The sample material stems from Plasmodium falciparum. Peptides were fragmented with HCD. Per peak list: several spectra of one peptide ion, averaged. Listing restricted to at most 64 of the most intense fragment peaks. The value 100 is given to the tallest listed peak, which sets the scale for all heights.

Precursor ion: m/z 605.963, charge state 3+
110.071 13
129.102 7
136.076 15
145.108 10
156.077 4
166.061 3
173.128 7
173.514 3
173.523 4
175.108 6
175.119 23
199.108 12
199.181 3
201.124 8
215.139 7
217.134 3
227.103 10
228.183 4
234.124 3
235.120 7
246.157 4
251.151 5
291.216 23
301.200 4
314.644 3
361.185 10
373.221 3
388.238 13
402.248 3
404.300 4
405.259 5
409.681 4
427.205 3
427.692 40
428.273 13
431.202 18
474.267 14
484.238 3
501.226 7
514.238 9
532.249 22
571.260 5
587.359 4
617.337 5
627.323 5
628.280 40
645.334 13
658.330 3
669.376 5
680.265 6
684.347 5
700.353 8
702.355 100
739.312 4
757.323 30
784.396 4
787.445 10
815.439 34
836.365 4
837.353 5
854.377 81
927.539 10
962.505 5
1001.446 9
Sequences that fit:
#1 [+144.1021]-NGDTIGIFPEGGSHDR - confident
Molecular formula: C74[13C]3H118N23[15N]O27; Matched intensity: 70%; Order not shown by the fragments: N1-D3, H14-D15
Marked peaks: Imm-H at 110.071, tag ion at 145.108, y1 at 175.119, internal-PE-CO at 199.108, internal-TI at 215.139, internal-PE at 227.103, y6 2+ at 314.644, y3 at 427.205, y8 2+ at 427.692, b3 at 431.202, y9 2+ at 501.226, y4 at 514.238, b4 at 532.249, y5 at 571.260, a5 at 617.337, b5-H2O at 627.323, y6 at 628.280, b5 at 645.334, b6-H2O at 684.347, b6 at 702.355, y7-H2O at 739.312, y7 at 757.323, a7 at 787.445, b7 at 815.439, y8-H2O at 836.365, y8-NH3 at 837.353, y8 at 854.377, b8 at 962.505, y9 at 1001.446